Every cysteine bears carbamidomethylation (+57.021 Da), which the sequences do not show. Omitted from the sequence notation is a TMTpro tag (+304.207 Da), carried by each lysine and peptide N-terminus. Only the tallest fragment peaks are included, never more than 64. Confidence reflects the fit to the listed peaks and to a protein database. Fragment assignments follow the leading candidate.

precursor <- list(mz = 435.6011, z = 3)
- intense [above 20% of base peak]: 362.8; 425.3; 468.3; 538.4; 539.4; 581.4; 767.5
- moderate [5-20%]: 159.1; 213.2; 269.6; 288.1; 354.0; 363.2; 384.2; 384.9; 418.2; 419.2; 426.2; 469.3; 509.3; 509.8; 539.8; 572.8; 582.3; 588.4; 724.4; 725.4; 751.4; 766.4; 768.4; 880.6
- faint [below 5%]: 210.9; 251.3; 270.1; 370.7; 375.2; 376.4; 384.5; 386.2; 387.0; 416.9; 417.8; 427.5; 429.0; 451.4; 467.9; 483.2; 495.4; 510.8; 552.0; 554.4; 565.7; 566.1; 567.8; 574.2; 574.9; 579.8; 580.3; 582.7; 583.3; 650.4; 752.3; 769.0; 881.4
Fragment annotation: {"288.1": "y2 +LR", "425.3": "y3 +H", "538.4": "y4 +L", "724.4": "y5 +W", "362.8": "y5²⁺", "468.3": "b1 +Y", "581.4": "b2 +L", "767.5": "b3 +W", "384.2": "b3²⁺", "880.6": "b4 +L", "509.3": "b5²⁺ +H", "159.1": "imm. W", "426.2": "y3 iso1", "469.3": "b1 iso1", "539.4": "y4 iso1", "582.3": "b2 iso1", "725.4": "y5 iso1", "768.4": "b3 iso1", "881.4": "b4 iso1"}
Possible sequences:
- YLWLHLR (confidence 99%)
PTMs: only the fixed ones
Formula: C58[13C]7H98N14[15N]2O12
Calculated mass: 1303.7726 Da
Precursor mass error: +6.8 ppm
Backbone bonds with an ion: 5 of 6
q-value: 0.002

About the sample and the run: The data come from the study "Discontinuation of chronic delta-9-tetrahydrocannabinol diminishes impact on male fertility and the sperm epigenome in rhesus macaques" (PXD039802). The sample originates from Macaca mulatta. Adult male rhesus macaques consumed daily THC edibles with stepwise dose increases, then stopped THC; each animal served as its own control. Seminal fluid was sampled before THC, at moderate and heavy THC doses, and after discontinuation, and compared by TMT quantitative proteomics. Conditions of this sample: run type: fraction series; material: seminal fluid; mixed conditions: pre-THC, moderate THC, heavy THC and post-discontinuation samples plus pooled reference. Proteins were proteolysed with trypsin. MS instrument: Orbitrap Fusion. The fragment scans are low resolution (about ±0.5 m/z).